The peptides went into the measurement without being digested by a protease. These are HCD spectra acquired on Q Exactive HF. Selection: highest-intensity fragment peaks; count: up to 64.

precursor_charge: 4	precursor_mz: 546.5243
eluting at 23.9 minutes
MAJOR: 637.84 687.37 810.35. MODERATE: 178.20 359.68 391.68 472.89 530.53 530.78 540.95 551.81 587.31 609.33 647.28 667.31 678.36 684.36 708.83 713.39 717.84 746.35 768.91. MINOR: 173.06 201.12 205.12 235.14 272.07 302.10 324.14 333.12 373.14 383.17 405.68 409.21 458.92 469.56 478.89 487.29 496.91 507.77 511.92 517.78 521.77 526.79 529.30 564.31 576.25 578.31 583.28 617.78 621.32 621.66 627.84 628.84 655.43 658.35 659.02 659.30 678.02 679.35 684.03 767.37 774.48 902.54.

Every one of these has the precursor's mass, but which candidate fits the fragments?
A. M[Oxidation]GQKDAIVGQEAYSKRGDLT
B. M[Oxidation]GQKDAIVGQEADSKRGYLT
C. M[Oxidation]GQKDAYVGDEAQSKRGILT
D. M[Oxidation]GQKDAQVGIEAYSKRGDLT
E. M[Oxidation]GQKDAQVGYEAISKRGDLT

Option C. The b and y ions that match come to 6 for A, 7 for B, 15 for C, 6 for D and 6 for E.

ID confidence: 0.99
Peak labels: 173.06 = int(GD), 302.10 = int(GDE), 324.14 = b6^2, 333.12 = b3, 373.14 = int(GDEA), 405.68 = b7^2, 487.29 = y9^2, 530.53 = precursor-64^4, 530.78 = precursor-64^4 isotope, 551.81 = y10^2, 576.25 = b5, 583.28 = b6-64, 609.33 = y11^2, 628.84 = y12-18^2, 637.84 = y12^2, 647.28 = b6, 678.36 = y13-18^2, 679.35 = y19^3, 687.37 = y13^2, 746.35 = b7-64, 768.91 = y14^2, 774.48 = y7, 810.35 = b7, 902.54 = y8